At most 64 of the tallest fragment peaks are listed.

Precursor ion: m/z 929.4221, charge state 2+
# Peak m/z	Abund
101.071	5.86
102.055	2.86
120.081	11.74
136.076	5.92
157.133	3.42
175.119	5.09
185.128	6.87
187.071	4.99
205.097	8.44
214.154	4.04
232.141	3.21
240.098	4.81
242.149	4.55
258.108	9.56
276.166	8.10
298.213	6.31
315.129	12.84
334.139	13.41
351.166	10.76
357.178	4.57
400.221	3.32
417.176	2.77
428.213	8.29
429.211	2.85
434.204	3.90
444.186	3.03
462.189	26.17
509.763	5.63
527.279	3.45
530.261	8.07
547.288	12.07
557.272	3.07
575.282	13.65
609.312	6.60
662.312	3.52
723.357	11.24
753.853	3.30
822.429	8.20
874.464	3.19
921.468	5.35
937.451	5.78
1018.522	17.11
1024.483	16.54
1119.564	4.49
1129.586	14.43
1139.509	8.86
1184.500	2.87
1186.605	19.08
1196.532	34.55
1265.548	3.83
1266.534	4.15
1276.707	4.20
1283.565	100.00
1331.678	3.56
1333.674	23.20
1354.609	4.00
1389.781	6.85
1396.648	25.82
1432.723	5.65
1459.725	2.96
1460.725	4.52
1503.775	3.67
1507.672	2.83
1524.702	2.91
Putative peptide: FGEQISGDSDVNFWTR - 99%
Modifications: none
Elemental formula: C82H116N22O28
Calculated mass: 1856.8329 Da
Precursor error: -1.8 ppm
Matched intensity: 63%
Cleavages seen: 13 of 15
Fragment annotation: imm. Q (101.071) | imm. E (102.055) | imm. F (120.081) | y1 (175.119) | int GE (187.071) | b2 (205.097) | int QI-CO (214.154) | int EQ-H2O (240.098) | int QI (242.149) | int EQ (258.108) | y2 (276.166) | int GEQ (315.129) | b3 (334.139) | int GEQI (428.213) | b4-H2O (444.186) | a5 (547.288) | b5-H2O (557.272) | b5 (575.282) | y4 (609.312) | b6 (662.312) | y5 (723.357) | y13-H2O^2 (753.853) | y6 (822.429) | y7 (937.451) | y8 (1024.483) | y9 (1139.509) | y10 (1196.532) | y11-H2O (1265.548) | y11-NH3 (1266.534) | y11 (1283.565) | y12 (1396.648) | y13-NH3 (1507.672) | y13 (1524.702)
Apparently also in the isolation window: IAQSGRPGPVVVDIPKDVQFATGTYTPPADYSIQK, 4+, precursor 929.73. Ions: b2 (185.128) | b4 (400.221) | y8 (921.468) | y9 (1018.522) | y10 (1119.564) | b13 (1276.707) | b14 (1389.781)

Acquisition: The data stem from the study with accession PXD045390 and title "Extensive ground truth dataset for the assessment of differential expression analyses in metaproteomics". The digest was prepared with trypsin. Setup: Orbitrap Exploris 480, HCD.